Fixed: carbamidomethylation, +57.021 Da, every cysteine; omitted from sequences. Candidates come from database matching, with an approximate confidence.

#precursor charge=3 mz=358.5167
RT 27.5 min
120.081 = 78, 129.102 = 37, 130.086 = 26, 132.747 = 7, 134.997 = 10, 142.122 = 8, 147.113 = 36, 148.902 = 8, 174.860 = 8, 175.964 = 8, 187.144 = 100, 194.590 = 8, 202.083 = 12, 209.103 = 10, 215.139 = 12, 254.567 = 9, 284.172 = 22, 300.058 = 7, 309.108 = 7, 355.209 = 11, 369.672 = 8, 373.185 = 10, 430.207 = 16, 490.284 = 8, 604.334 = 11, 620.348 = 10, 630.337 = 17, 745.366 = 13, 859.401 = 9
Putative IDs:
1) TINDFQAHK, 99%
Molecular formula: C47H72N14O15 | Theoretical neutral mass: 1072.5302 Da | Mass error: -1.8 ppm | Bond coverage: 6 of 8 | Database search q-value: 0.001 | Organism: Trichoplusia ni | Residues the ladder does not order: T1-I2, F5-Q6
Assigned peaks:
120.081 = 78 "immonium F", 129.102 = 37 "y1-H2O", 130.086 = 26 "y1-NH3", 132.747 = 7 "?", 134.997 = 10 "?", 142.122 = 8 "?", 147.113 = 36 "y1", 148.902 = 8 "?", 174.860 = 8 "?", 175.964 = 8 "?", 187.144 = 100 "a2", 194.590 = 8 "?", 202.083 = 12 "?", 209.103 = 10 "internal AH", 215.139 = 12 "b2", 254.567 = 9 "?", 284.172 = 22 "y2", 300.058 = 7 "?", 309.108 = 7 "?", 355.209 = 11 "y3", 369.672 = 8 "?", 373.185 = 10 "y6++", 430.207 = 16 "y7++", 490.284 = 8 "?", 604.334 = 11 "?", 620.348 = 10 "?", 630.337 = 17 "y5", 745.366 = 13 "y6", 859.401 = 9 "y7"

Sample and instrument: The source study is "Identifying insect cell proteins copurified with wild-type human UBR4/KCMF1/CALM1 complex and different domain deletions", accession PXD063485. Biological source: Trichoplusia ni. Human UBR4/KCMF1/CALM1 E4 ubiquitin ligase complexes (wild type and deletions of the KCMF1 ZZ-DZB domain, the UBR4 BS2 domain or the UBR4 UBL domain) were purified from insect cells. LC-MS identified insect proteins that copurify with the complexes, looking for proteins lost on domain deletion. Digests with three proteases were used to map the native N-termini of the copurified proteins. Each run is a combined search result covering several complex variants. The sample: strain: High Five cells; material: purified recombinant human UBR4/KCMF1/CALM1 complex with copurified insect proteins; extract: HisTrap affinity and size-exclusion purification. Enzymatic digestion was performed using trypsin. MS2 spectra: HCD, acquired on Orbitrap Exploris 480.